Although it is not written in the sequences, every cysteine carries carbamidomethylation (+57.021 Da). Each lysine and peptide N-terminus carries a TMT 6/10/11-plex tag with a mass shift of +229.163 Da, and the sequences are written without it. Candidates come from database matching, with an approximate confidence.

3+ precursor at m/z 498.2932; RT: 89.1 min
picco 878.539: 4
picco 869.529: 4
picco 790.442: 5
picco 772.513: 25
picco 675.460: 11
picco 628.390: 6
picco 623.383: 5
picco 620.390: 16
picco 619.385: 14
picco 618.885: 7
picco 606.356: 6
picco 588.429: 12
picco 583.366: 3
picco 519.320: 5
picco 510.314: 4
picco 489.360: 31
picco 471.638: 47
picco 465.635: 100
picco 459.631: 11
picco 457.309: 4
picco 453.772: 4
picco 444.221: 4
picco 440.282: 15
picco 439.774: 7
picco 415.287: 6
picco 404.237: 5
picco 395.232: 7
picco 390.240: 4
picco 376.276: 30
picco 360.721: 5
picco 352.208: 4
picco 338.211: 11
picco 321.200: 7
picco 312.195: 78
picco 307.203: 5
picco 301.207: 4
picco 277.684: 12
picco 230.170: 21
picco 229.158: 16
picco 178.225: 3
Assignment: ARPS[Phospho]PSVIK
Posterior probability: 0.99
Molecular formula: C58[13C]8H116N15[15N]2O19P
Theoretical neutral mass: 1491.8580 Da
Explained intensity: 68%
Bonds covered: 8 of 8
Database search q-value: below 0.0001
Organism: Mus musculus
Observed mass: 1491.858 Da
Residues the ladder does not order: none
Peaks accounted for: 229.158 [b2^2+], 230.170 [tag ion], 277.684 [b3^2+], 301.207 [b1], 312.195 [b4-H3PO4^2+], 360.721 [b5-H3PO4^2+], 376.276 [y1], 404.237 [b6-H3PO4^2+], 440.282 [b2-NH3], 444.221 [b6-H2O^2+], 453.772 [b7-H3PO4^2+], 457.309 [b2], 465.635 [precursor-H3PO4^3+], 489.360 [y2], 510.314 [b8-H3PO4^2+], 588.429 [y3], 623.383 [b4-H3PO4], 675.460 [y4], 772.513 [y5]

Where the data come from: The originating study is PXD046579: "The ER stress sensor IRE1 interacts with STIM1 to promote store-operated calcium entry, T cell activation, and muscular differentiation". Biological source: Mus musculus. Sample conditions: strain: mouse embryonic fibroblasts; material: cells; medium: 25 mM glucose medium; extract: Fe-NTA phosphopeptide enrichment; mixed genotypes: IRE1 knockout and IRE1 knockout with IRE1-HA re-expression. Cleavage enzyme: trypsin. Instrument and fragmentation method: Orbitrap Fusion Lumos, HCD.